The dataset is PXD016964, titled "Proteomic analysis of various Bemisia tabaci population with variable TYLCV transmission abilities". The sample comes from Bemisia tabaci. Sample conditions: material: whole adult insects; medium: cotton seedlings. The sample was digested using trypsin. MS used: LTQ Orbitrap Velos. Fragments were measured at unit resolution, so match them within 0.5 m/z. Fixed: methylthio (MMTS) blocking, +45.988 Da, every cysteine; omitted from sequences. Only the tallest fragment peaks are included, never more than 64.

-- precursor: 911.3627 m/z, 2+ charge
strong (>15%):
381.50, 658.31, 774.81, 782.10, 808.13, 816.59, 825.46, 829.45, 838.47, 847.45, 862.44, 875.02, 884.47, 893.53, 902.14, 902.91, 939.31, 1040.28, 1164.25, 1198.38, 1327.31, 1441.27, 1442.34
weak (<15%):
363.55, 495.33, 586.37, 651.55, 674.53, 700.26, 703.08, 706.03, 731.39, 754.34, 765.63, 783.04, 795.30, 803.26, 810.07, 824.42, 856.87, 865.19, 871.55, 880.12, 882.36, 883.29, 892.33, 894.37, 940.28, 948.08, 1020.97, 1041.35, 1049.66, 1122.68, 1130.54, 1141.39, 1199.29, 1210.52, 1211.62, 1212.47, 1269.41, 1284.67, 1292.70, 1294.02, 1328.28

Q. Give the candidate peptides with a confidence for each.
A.
1. GDTSGGCGTTGSHYNPHK: 99%

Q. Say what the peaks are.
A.
658.31: y5
795.30: y6
882.36: y7
939.31: y8
1040.28: y9
1141.39: y10
1198.38: y11
731.39: y14++
774.81: y15++
825.46: y16++
782.10: b9
1164.25: b13
1327.31: b14
1441.27: b15
838.47: b17++
902.14: prec-H2O++
783.04: b9 isotope
1041.35: y9 isotope
1199.29: y11 isotope
1328.28: b14 isotope
1442.34: b15 isotope

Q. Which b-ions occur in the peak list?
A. b9, b13, b14, b15 and b17.

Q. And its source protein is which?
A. Superoxide dismutase [Cu-Zn] (BEMITA_LOCUS12820, A0A9P0ALV4), residues 75 to 92.

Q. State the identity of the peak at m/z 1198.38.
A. Identity of m/z 1198.38: y11 - the last 11 residues (GTTGSHYNPHK), charge 1+.

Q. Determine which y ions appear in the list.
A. y5, y6, y7, y8, y9, y10, y11, y14, y15 and y16.